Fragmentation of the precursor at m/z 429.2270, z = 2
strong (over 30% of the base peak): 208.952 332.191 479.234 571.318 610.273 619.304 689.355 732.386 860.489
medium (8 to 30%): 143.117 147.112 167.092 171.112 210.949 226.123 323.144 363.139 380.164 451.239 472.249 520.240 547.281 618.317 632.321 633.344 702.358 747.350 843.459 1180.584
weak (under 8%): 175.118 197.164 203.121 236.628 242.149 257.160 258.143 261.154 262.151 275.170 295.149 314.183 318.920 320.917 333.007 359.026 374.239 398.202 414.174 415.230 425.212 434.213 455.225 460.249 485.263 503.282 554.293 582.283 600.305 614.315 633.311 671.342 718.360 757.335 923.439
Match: [Delta:H(2)C(2)]-AAAAGSLDR
Confidence: 0.80
Precursor neutral mass: 856.439 Da
Peak assignments:
m/z 175.118: y1
m/z 236.628: y4-H2O++
m/z 455.225: b6
m/z 472.249: y4-H2O
m/z 547.281: y5
m/z 600.305: y6-H2O
m/z 618.317: y6
m/z 671.342: y7-H2O
m/z 689.355: y7

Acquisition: Source species: Homo sapiens. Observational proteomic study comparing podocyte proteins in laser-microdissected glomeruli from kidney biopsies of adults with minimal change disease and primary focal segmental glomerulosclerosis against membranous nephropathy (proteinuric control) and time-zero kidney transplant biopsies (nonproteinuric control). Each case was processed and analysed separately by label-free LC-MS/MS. Sample conditions: material: kidney glomeruli (laser-microdissected, FFPE biopsy); clinical group: control (time zero kidney transplant). Peptides were generated by digestion with trypsin. Measured on Q Exactive.